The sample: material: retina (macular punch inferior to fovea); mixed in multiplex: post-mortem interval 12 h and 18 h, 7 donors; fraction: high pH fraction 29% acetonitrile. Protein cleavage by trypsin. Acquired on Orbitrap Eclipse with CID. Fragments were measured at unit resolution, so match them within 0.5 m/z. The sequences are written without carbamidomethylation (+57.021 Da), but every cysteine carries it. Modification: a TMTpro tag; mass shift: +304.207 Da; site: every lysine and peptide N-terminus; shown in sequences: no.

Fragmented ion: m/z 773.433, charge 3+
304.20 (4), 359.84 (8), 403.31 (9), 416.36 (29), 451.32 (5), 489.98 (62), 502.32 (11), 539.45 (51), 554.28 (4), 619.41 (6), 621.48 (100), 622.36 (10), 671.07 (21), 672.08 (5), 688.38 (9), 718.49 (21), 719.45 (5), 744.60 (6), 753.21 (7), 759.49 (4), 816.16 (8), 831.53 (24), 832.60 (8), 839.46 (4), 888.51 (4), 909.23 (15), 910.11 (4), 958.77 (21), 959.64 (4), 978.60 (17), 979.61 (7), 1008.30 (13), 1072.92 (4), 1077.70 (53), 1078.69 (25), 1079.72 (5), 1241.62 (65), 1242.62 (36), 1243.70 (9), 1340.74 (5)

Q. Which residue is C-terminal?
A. R, that is, arginine.

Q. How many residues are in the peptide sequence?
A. Length: 17 residues.

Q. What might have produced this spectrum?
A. NTVVLFVPQQEAWVVER
Chance of being right: 99%

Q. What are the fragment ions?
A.
- 304.20: y2
- 359.84: b4²⁺
- 403.31: y3
- 416.36: b5²⁺
- 489.98: b6²⁺
- 502.32: y4
- 539.45: b7²⁺
- 619.41: b3
- 621.48: y10²⁺
- 671.07: y11²⁺
- 688.38: y5
- 718.49: b4
- 719.45: b4 13C
- 744.60: y12²⁺
- 759.49: y6
- 816.16: b12²⁺
- 831.53: b5
- 832.60: b5 13C
- 888.51: y7
- 909.23: b13²⁺
- 958.77: b14²⁺
- 978.60: b6
- 979.61: b6 13C
- 1008.30: b15²⁺
- 1077.70: b7
- 1078.69: b7 13C
- 1241.62: y10
- 1242.62: y10 13C
- 1340.74: y11